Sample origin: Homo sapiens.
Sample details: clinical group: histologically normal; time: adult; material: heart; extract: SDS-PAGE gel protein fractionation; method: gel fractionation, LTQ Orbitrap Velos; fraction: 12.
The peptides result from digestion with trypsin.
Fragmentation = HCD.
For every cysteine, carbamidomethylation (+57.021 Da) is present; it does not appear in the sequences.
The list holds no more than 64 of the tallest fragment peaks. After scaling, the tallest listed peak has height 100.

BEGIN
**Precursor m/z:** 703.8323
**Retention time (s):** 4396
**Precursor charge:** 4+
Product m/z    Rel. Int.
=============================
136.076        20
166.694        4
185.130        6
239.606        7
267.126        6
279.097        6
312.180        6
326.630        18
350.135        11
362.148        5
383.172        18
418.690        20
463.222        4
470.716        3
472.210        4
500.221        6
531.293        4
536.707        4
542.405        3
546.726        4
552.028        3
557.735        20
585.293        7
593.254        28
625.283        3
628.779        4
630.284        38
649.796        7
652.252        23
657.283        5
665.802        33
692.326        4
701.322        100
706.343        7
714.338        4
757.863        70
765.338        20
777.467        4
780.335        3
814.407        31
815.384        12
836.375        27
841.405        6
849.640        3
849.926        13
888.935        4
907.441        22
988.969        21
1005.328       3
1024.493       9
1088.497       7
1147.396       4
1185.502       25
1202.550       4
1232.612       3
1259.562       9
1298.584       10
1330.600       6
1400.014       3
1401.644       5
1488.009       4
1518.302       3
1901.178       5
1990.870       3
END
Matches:
1) [Carbamyl]-GHDAPMIAYDALLAAGNSWTELCHR: 0.99
PTMs: carbamylation on the N-terminus; Formula: C121H182N36O38S2; Calculated monoisotopic mass: 2811.2857 Da; From protein: Inactive ADP-ribosyltransferase ARH2 (ADPRHL1, Q8NDY3); Species: Homo sapiens; Measured neutral mass: 2811.300 Da
Marked peaks:
y2: 312.180
y3: 472.210
y4: 585.293
y5: 714.338
y6: 815.384
y8: 1088.497
y9: 1202.550
y10: 1259.562
y10(2+): 630.284
y11: 1330.600
y11(2+): 665.802
y12: 1401.644
y12(2+): 701.322
y13(2+): 757.863
y14(2+): 814.407
y15(2+): 849.926
y16(2+): 907.441
y17(2+): 988.969
y18(2+): 1024.493
b6: 652.252
b6(2+): 326.630
b7: 765.338
b7(2+): 383.172
b8: 836.375
b8(2+): 418.690
b9(2+): 500.221
b10(2+): 557.735
b11: 1185.502
b11(2+): 593.254
b12: 1298.584
b12(2+): 649.796
b13(2+): 706.343
y15-NH3(2+): 841.405
internal IA: 185.130
internal YD: 279.097
internal AYD: 350.135
internal IAYD: 463.222
immonium Y: 136.076